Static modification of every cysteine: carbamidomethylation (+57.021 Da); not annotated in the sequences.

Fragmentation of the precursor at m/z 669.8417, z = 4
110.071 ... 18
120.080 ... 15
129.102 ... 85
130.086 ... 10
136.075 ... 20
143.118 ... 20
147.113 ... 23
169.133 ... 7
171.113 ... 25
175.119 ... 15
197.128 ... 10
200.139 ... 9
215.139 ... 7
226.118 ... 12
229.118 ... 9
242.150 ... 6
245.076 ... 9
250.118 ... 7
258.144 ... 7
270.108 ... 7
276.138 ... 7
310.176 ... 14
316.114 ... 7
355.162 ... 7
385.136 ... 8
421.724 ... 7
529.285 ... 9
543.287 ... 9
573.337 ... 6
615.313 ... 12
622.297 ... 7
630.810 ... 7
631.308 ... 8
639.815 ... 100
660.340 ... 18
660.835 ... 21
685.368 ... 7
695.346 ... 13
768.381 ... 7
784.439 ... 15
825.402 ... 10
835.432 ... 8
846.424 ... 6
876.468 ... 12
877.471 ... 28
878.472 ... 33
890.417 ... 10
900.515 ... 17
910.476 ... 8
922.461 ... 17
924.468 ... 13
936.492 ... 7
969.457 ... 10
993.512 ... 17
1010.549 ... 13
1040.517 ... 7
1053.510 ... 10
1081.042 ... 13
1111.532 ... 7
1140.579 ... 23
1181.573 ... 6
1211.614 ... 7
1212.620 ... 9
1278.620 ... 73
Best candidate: VAAM(ox)KPVALDEASVPQEVKEEEYK
Chance of being right: 0.90
Other possibilities: VAAMKP(ox)VALDEASVPQEVKEEEYK (0.05)
The peaks do not settle the modification site.
Modifications: oxidation on M4
Molecular formula: C117H190N28O41S
Calculated monoisotopic mass: 2675.3364 Da
Precursor error: +0.5 ppm
Matched intensity: 51%
Bonds covered: 13 of 23
Protein match: Elongation factor Ts (tsf, A0AAD1BI84)
Protein positions: 187-210
Species: Prevotella intermedia
Neutral mass: 2675.338 Da
Specificity: one end was not made by the enzyme
Labelled peaks (top candidate): y1-H2O (129.102), y1-NH3 (130.086), immonium Y (136.075), a2 (143.118), y1 (147.113), b2 (171.113), b3 (242.150), ASV internal (258.144), y2 (310.176), DEA internal (316.114), PQE internal (355.162), y10-H2O++ (630.810), y10-NH3++ (631.308), y10++ (639.815), y13++ (768.381), b8 (784.439), y6 (825.402), y15++ (890.417), y7 (924.468), y8 (1053.510), y9 (1181.573), b12 (1212.620), y10 (1278.620)

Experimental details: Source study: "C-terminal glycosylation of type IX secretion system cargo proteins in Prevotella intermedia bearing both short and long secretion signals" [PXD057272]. organism=Prevotella intermedia ATCC 25611 = DSM 20706. Recorded for this sample: strain: ATCC 25611; medium: brain-heart infusion and tryptic soy broth with hemin, vitamin K and cysteine; time: 24 h growth. Digest: trypsin. These spectra were measured on Orbitrap Fusion Lumos.